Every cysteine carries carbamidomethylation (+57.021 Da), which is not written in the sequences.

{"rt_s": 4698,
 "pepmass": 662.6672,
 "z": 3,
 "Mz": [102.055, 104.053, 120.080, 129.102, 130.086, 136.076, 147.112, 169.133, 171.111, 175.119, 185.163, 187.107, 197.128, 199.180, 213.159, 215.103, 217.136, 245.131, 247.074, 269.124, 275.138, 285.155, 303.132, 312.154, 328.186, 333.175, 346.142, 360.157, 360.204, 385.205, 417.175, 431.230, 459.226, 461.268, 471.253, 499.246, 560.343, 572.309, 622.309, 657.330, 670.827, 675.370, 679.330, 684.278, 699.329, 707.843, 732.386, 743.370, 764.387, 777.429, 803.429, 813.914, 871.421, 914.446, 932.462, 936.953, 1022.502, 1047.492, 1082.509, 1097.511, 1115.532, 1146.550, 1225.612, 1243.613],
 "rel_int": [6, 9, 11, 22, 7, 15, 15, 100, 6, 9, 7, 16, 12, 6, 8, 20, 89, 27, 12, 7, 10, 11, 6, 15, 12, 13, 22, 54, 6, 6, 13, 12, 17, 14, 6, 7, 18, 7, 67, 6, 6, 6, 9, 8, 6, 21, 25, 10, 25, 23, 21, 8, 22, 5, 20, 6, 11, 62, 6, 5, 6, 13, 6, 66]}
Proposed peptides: {"IMDVLGNPVDEAGDVKADK": 0.99}
Mods: none; Elemental formula: C84H140N22O31S; Calculated monoisotopic mass: 1984.9776 Da; Bond coverage: 17 of 18; Observed mass: 1984.980 Da
Peak assignments: 169.133 -> internal-PV-28, 217.136 -> a_2, 622.309 -> y_12^2, 1243.613 -> y_12, 1047.492 -> y_10, 360.157 -> b_3, 245.131 -> b_2, 732.386 -> y_7, 764.387 -> y_15^2, 129.102 -> y_1-18, 346.142 -> internal-MDV, 871.421 -> y_17^2, 707.843 -> y_14^2, 803.429 -> y_8, 932.462 -> y_9, 215.103 -> internal-DV, 560.343 -> y_5, 459.226 -> b_4, 187.107 -> internal-DV-28, 147.112 -> y_1, 312.154 -> internal-PVD, 461.268 -> y_4, 1146.550 -> y_11, 333.175 -> y_3, 197.128 -> internal-PV, 247.074 -> internal-MD, 328.186 -> internal-DVL, 431.230 -> a_4, 285.155 -> internal-LGN, 743.370 -> b_7, 679.330 -> y_13^2, 104.053 -> imm(M), 213.159 -> internal-VL, 813.914 -> y_16^2, 130.086 -> y_1-17, 185.163 -> internal-VL-28, 572.309 -> b_5, 269.124 -> internal-GNP, 936.953 -> y_18^2, 699.329 -> y_14-17^2, 1225.612 -> y_12-18, 670.827 -> y_13-17^2, 102.055 -> imm(E), 171.111 -> internal-LG, 675.370 -> y_6, 385.205 -> internal-DVLG, 914.446 -> y_9-18

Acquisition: Conditions of this sample: organism: Loripes orbiculatus with symbionts (Candidatus Thiodiazotropha taylori, Shewanella sp.); material: gill tissue; setting: intertidal seagrass sediment. Cleavage enzyme: trypsin. Measured on Q Exactive HF (HCD).